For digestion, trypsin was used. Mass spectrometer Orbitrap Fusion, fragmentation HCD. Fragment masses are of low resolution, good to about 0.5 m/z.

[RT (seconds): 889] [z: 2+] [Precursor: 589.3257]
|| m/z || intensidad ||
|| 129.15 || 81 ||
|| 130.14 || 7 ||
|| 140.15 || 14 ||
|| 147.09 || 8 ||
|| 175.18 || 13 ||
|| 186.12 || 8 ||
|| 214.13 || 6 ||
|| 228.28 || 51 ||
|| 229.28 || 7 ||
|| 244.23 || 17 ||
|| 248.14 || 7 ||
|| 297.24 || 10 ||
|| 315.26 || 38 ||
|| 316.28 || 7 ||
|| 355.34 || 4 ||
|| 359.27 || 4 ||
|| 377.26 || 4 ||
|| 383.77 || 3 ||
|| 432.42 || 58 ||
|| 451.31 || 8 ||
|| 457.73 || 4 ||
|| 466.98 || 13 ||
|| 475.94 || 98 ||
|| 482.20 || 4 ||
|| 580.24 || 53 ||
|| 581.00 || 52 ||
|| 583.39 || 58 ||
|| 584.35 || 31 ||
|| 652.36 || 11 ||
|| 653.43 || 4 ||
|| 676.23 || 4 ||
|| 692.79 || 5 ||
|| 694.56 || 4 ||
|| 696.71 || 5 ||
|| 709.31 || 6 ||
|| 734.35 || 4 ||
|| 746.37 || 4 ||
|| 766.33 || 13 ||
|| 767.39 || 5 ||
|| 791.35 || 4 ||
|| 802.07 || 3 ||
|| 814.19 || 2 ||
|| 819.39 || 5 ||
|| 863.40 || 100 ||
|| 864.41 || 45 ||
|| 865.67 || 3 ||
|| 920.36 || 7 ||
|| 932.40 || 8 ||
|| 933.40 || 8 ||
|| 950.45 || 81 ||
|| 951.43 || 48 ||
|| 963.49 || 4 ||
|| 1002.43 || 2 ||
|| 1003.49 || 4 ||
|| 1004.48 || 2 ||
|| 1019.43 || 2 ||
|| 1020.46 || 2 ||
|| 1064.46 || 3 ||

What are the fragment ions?
  863.40 y9
  475.94 y10++
  950.45 y10
  432.42 y9++
  580.24 parent-H2O++
  228.28 b2
  951.43 y10 isotope
  864.41 y9 isotope
  315.26 b3
  175.18 y1
  766.33 y8
  466.98 y10-H2O++
  652.36 y6
  297.24 b3-H2O
  932.40 y10-H2O
  451.31 b5-H2O
  709.31 y7
  1003.49 b11
  355.34 y7++
  653.43 y6 isotope
  383.77 y8++
  1004.48 b11 isotope

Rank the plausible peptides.
VKSPGGPGSHVR
Confidence in the match: 99%

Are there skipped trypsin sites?
1 in total, after K2.

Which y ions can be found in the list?
y1, y6, y7, y8, y9 and y10.